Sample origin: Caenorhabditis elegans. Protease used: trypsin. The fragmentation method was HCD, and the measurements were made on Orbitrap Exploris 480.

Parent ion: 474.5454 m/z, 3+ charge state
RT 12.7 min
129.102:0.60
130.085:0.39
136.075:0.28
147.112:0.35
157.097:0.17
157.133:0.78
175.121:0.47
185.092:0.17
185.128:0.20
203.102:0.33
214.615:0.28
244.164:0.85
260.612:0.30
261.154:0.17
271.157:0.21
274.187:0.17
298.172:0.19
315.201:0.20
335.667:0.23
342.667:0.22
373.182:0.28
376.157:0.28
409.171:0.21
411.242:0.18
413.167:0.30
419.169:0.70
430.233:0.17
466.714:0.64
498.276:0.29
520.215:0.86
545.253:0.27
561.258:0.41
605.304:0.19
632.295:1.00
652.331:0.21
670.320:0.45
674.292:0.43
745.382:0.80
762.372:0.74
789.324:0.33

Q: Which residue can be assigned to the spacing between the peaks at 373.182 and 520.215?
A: A residue mass of 147.035, that of methionine (M) with oxidation, matches the observed gap of 147.033.

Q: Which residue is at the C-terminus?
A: Residue: lysine (K).

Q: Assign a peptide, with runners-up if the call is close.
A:
1. SREM[Oxidation]LDEDDAPK [high, 99%]

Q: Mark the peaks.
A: 520.215 b4 | 244.164 y2 | 129.102 y1-H2O | 674.292 y6 | 130.085 y1-NH3 | 147.112 y1 | 789.324 y7 | 260.612 b4++ | 373.182 b3 | 545.253 y5 | 315.201 y3 | 298.172 y3-NH3

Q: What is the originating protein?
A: C2H2-type domain-containing protein (CELE_Y105E8A.21, Q9NEX6), residues 434 to 445.